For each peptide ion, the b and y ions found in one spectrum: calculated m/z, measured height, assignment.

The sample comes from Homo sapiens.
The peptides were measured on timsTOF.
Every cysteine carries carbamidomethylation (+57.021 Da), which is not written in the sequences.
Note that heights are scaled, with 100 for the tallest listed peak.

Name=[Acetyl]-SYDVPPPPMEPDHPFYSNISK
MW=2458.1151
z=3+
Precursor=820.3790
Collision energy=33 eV
| m/z | rel. int. % | ion |
| --- | --- | --- |
| 976.964 | 100 | y17^2 |
| 507.209 | 63 | b4 |
| 604.261 | 53 | b5 |
| 408.140 | 48 | b3 |
| 879.911 | 40 | y15^2 |
| 1084.012 | 35 | y19^2 |
| 546.777 | 35 | y9^2 |
| 1026.498 | 28 | y18^2 |
| 895.420 | 25 | b8 |
| 701.314 | 25 | b6 |
| 928.438 | 24 | y16^2 |
| 858.436 | 21 | y7 |
| 652.817 | 17 | y11^2 |
| 1092.547 | 11 | y9 |
| 293.113 | 8 | b2 |

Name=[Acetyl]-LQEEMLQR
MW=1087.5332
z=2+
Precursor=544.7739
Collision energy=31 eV
| m/z | rel. int. % | ion |
| --- | --- | --- |
| 805.387 | 100 | y6 |
| 547.302 | 55 | y4 |
| 676.345 | 33 | y5 |
| 284.160 | 30 | b2 |
| 933.446 | 29 | y7 |
| 673.286 | 26 | b5 |
| 416.262 | 22 | y3 |
| 303.178 | 22 | y2 |
| 542.246 | 14 | b4 |
| 413.203 | 12 | b3 |

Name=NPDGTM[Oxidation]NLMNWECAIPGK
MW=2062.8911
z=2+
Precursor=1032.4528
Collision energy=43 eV
| m/z | rel. int. % | ion |
| --- | --- | --- |
| 301.187 | 100 | y3 |
| 1290.524 | 62 | b11 |
| 414.271 | 53 | y4 |
| 859.361 | 50 | b8 |
| 1205.544 | 40 | y10 |
| 645.339 | 35 | y6 |
| 1104.445 | 33 | b10 |
| 485.199 | 28 | b5 |
| 1074.504 | 25 | y9 |
| 1318.628 | 25 | y11 |
| 960.461 | 23 | y8 |
| 990.402 | 20 | b9 |
| 746.277 | 19 | b7 |

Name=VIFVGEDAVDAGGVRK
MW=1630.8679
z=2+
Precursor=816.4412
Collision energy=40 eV
| m/z | rel. int. % | ion |
| --- | --- | --- |
| 587.362 | 100 | y6 |
| 872.495 | 79 | y9 |
| 459.297 | 77 | b4 |
| 702.389 | 69 | y7 |
| 987.522 | 66 | y10 |
| 645.361 | 61 | b6 |
| 1173.586 | 51 | y12 |
| 1419.723 | 51 | y14 |
| 1173.579 | 46 | b12 |
| 1116.564 | 44 | y11 |
| 360.228 | 42 | b3 |
| 930.493 | 40 | b9 |
| 516.318 | 39 | b5 |
| 1045.520 | 34 | b10 |
| 831.425 | 31 | b8 |